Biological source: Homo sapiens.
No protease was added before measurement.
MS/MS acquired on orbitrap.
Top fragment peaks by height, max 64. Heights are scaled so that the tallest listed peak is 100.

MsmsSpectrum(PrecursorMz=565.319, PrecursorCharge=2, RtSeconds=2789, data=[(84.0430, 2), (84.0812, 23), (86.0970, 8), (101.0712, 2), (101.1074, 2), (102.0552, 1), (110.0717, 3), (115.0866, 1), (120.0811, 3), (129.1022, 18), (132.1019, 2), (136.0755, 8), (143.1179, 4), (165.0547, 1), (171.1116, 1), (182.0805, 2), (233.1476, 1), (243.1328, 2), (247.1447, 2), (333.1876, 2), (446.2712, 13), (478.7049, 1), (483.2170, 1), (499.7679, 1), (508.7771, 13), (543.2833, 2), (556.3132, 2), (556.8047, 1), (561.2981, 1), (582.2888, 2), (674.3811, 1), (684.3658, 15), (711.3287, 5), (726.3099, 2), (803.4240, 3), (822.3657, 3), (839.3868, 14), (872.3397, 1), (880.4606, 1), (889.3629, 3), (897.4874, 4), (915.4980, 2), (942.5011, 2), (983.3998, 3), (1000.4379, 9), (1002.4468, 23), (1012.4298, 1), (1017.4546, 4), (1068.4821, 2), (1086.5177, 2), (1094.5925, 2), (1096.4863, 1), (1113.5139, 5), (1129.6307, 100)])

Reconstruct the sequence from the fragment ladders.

For the precursor at m/z 565.319 in charge state 2+, the neutral mass is 1128.623 Da.

Reading the y ions from the C-terminus, with water plus a proton (19.018) as the start:
y1 132.1019: +113.0841 = L/I
y2 233.1476: +101.0457 = T
y4 446.2712: +213.1236 = possibly G + R, or N + V (order not shown)
y5 561.2981: +115.0269 = D
y6 674.3811: +113.0830 = L/I
y7 803.4240: +129.0429 = E
From the last y ion to the whole peptide (MH+): 326.21 = a gap of unknown composition

The b ladder begins at 1.007 (a proton) and is read from the N-terminus:
b2 171.1116: +170.1043 = possibly A + V, or G + L/I (order not shown)
b? 684.3658: +513.2542 = a gap of unknown composition
b? 897.4874: +213.1216 = possibly G + R, or N + V (order not shown)
Last b ion to whole peptide (MH+, less water): 214.13 = possibly L/I + T (order not shown)

Given the precursor mass, the b ion at 171.1116 and the y ion at 803.4240 break bonds that are 156.10 apart: R

Combined: <170.1043>RELD<213.1216>TL. These steps give only the mass of each gap. L is written for L/I.

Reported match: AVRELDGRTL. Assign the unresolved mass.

AV weighs 170.106, for the gap of 170.1043.
GR weighs 213.123, for the gap of 213.1216.
Its calculated mass is 1128.625 Da, and the precursor gives 1128.623.

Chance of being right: 99%
Labelled peaks: 1129.6307 precursor; 684.3658 b6; 446.2712 y4; 86.0970 imm(L/I); 897.4874 b8; 143.1179 a2; 803.4240 y7; 942.5011 y8-NH3; 132.1019 y1; 556.3132 precursor-H2O^2; 543.2833 y5-H2O; 84.0430 imm(E-H2O); 233.1476 y2; 499.7679 b9^2; 674.3811 y6; 171.1116 b2; 880.4606 b8-NH3; 561.2981 y5; 102.0552 imm(E); 556.8047 precursor-NH3^2